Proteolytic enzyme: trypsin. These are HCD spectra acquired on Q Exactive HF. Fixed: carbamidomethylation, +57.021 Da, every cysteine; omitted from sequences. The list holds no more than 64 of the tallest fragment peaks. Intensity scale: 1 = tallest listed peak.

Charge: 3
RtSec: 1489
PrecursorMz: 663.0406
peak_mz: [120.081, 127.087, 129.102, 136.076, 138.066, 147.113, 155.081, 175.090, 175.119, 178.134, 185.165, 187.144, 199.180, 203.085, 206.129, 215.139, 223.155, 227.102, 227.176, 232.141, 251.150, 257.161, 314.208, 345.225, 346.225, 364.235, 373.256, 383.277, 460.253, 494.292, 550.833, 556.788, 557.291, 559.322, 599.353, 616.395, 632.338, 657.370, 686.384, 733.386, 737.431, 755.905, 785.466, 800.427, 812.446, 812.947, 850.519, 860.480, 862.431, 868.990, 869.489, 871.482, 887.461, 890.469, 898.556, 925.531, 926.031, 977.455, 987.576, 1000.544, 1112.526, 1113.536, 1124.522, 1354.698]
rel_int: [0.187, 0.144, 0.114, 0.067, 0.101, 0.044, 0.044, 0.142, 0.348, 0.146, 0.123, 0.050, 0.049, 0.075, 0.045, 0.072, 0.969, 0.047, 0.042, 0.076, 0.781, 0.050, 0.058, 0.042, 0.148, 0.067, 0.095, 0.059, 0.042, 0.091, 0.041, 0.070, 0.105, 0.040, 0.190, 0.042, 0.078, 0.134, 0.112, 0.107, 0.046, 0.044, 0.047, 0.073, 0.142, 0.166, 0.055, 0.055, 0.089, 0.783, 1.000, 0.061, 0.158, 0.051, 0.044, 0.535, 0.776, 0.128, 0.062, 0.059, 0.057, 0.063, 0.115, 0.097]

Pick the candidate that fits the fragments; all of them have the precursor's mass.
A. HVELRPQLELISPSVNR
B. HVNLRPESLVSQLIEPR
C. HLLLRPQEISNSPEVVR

Candidate C, HLLLRPQEISNSPEVVR.

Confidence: very strong
Peak identities: 175.119 y1, 199.180 int LL-CO, 223.155 a2, 227.102 int PE, 227.176 int LL, 251.150 b2, 257.161 y2-NH3, 346.225 b3-H2O, 364.235 b3, 373.256 y3, 383.277 int LLR, 494.292 b8++, 550.833 b9++, 556.788 y10-NH3++, 599.353 y5, 616.395 b5-NH3, 657.370 p-NH3+++, 686.384 y6, 755.905 y13++, 800.427 y7, 812.446 y14++, 812.947 y14++ isotope, 860.480 y15-NH3++, 868.990 y15++, 869.489 y15++ isotope, 887.461 y8, 925.531 y16++, 926.031 y16++ isotope, 987.576 b8, 1000.544 y9, 1354.698 y12
Likely also present: AMFDETTADAVR, 2+, precursor 663.80. Ions: 203.085 b2, 345.225 y3, 460.253 y4, 632.338 y6, 733.386 y7, 862.431 y8, 977.455 y9, 1124.522 y10